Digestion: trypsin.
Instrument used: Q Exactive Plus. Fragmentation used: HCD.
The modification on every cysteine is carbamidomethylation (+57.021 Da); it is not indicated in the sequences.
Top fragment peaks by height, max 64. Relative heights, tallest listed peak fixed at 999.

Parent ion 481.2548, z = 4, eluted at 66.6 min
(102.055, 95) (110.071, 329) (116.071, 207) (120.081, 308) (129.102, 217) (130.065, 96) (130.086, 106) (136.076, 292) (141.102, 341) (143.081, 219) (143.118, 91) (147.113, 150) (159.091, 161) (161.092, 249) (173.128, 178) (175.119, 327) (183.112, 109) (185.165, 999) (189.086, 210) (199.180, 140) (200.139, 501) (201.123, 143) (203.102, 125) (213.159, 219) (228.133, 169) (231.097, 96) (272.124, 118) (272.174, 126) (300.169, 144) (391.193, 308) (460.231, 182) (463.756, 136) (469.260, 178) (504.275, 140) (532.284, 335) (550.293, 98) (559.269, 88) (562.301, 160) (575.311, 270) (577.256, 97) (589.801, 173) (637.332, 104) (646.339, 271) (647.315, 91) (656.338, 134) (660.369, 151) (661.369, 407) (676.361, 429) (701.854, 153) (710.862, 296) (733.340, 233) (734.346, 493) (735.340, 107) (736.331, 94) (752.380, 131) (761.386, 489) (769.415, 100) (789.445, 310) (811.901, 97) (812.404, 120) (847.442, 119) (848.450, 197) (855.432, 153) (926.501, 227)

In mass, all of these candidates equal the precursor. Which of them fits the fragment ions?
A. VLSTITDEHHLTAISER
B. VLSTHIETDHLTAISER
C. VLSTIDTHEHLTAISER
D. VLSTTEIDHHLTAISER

Best fit: D
The b and y ion matches total 13 for A, 12 for B, 12 for C and 16 for D.

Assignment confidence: 0.99
Peak identities:
- 102.06: Imm-E
- 110.07: Imm-H
- 161.09: internal ST-CO
- 173.13: internal LS-CO
- 175.12: y1
- 183.11: internal LS-H2O
- 185.17: a2
- 189.09: internal ST
- 201.12: internal LS
- 203.10: internal TT
- 213.16: b2
- 231.10: internal TE
- 391.19: y3
- 463.76: y8++
- 504.28: y4
- 532.28: y9++
- 575.31: y5
- 589.80: y10++
- 637.33: y11-H2O++
- 646.34: y11++
- 676.36: y6
- 701.85: y12-H2O++
- 710.86: y12++
- 752.38: y13-H2O++
- 761.39: y13++
- 789.45: y7
- 811.90: y14++
- 812.40: y14++ iso1
- 855.43: y15++
- 926.50: y8